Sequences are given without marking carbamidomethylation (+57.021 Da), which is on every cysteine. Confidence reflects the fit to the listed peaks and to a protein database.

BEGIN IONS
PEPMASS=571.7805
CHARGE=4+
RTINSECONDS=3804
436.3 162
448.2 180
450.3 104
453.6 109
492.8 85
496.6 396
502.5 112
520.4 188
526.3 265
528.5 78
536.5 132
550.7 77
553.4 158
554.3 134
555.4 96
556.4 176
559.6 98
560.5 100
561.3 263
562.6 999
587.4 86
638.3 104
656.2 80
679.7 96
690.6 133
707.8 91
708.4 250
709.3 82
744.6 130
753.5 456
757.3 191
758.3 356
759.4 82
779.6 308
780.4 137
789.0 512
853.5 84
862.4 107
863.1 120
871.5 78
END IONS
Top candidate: GVHCHIGSQIEGTEAFIETAK
Assignment confidence: fairly high
Mods: only the fixed ones
Monoisotopic mass: 2283.0954 Da
Error: -1.1 ppm
Cleavages seen: 5 of 20
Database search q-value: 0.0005
Organism: Staphylococcus aureus
Observed mass: 2283.093 Da
Residues whose order the peaks leave open: G1-G12, T13-E14, E18-K21
Explained peaks:
ion	m/z
b(15)^2	789.0
b(14)^2	753.5
y(7)	779.6
y(5)	561.3
y(6)	708.4
y(4)	448.2
b(16)^2	862.4
b(12)^2	638.3
y(6) M+1	709.3

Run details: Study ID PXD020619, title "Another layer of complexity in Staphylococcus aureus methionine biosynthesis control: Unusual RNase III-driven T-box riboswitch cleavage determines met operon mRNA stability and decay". Taxon: Staphylococcus aureus subsp. aureus str. Newman. Recorded for this sample: strain: Newman; material: cells; medium: chemically defined medium without methionine; treatment: methionine addition after methionine deprivation; dose: 10 mM methionine; time: 60 min after methionine addition; method: Orbitrap Elite, label-free. enzyme=trypsin. The spectra were recorded with CID fragmentation. Expect fragment mass errors of up to 0.5 m/z.